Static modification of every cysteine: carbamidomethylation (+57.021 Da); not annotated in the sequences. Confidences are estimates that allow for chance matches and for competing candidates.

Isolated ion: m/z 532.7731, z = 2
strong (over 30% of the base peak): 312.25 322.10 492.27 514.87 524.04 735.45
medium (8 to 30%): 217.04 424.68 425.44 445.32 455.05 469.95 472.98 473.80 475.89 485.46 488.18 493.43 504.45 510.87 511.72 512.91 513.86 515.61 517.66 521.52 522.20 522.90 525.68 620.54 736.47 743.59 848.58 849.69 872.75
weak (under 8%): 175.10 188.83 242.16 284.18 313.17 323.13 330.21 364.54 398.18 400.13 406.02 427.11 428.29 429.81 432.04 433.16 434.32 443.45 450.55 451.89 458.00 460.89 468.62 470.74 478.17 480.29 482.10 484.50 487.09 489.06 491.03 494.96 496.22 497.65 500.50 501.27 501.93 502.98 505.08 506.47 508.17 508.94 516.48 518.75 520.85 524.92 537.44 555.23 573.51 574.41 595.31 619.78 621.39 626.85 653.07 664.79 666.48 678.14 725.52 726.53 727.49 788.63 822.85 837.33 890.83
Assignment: DTIDQGLFR [0.99]
Theoretical neutral mass: 1063.5298 Da
Matched intensity: 39%
Backbone bonds with an ion: 6 of 8
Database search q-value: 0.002
Protein match: eIF-2-alpha kinase GCN2 (Eif2ak4, Q9QZ05)
Protein's organism: Mus musculus
Observed mass: 1063.532 Da
Residues whose order the peaks leave open: D1-T2, G6-L7
What each peak is: y1 at 175.10; b2 at 217.04; b3-H2O at 312.25; y2 at 322.10; b3 at 330.21; b4 at 445.32; y4 at 492.27; y4 isotope at 493.43; precursor-H2O 2+ at 524.04; b5-H2O at 555.23; y5 at 620.54; y5 isotope at 621.39; y6 at 735.45; y6 isotope at 736.47; b7 at 743.59; y7 at 848.58; y7 isotope at 849.69

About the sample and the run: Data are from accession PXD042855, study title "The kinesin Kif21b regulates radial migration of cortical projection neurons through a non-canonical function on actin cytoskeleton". Sample from Mus musculus. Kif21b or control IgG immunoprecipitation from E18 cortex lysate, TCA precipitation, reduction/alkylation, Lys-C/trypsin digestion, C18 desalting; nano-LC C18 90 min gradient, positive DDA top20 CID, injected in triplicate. The sample: material: brain cortex; time: embryonic day 18. The protease here was trypsin. Fragment spectra were generated by CID and measured on Orbitrap Exploris 480. Fragment m/z values are accurate only to about 0.5.